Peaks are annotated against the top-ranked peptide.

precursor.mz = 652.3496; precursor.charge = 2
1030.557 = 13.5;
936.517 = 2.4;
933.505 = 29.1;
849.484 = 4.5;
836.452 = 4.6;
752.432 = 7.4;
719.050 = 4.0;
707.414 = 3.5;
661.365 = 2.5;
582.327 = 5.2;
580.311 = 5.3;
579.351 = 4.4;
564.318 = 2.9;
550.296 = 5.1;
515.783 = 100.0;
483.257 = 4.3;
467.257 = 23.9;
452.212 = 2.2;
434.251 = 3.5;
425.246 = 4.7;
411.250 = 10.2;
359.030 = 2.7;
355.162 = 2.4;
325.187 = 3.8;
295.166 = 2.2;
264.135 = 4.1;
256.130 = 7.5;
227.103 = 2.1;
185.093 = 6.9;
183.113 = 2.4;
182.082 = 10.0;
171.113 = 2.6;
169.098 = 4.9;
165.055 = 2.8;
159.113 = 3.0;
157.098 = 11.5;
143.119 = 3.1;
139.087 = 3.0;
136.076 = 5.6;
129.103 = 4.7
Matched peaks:
- 182.082: y1
- 295.166: y2
- 579.351: y5
- 707.414: y6
- 836.452: y7
- 933.505: y8
- 467.257: y8^2+
- 1030.557: y9
- 515.783: y9^2+
- 550.296: y10-18^2+
- 169.098: b2-18
- 256.130: b3-18
- 159.113: a2
- 129.103: VG-28 internal
- 143.119: GL-28 internal
- 157.098: VG internal
- 171.113: GL internal
- 185.093: SP internal
- 227.103: PE internal
- 355.162: PEQ internal
- 452.212: PPEQ internal
- 483.257: PEQK internal
- 580.311: PPEQK internal
- 582.327: PEQKV internal
- 136.076: immonium Y
Peptide call: VSSPPEQKVGLY
Est. probability: 99%
Competing matches: -
Modifications: none | Calculated mass: 1302.6820 Da | Precursor error: +2.1 ppm | Explained intensity: 81% | Backbone bonds with an ion: 7 of 11 | Protein's organism: Homo sapiens | Measured neutral mass: 1302.685 Da | Residues whose order the peaks leave open: V1-S3, K8-G10

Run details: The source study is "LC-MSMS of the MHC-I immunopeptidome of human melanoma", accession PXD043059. Sample: Homo sapiens. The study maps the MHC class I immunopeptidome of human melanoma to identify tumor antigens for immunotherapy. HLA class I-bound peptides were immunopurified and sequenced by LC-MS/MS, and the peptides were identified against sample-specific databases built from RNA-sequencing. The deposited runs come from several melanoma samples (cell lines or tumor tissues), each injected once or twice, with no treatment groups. Sample details: extract: MHC class I immunoprecipitated peptides. The peptides under study were measured in the absence of a protease digestion step. Which instrument? orbitrap.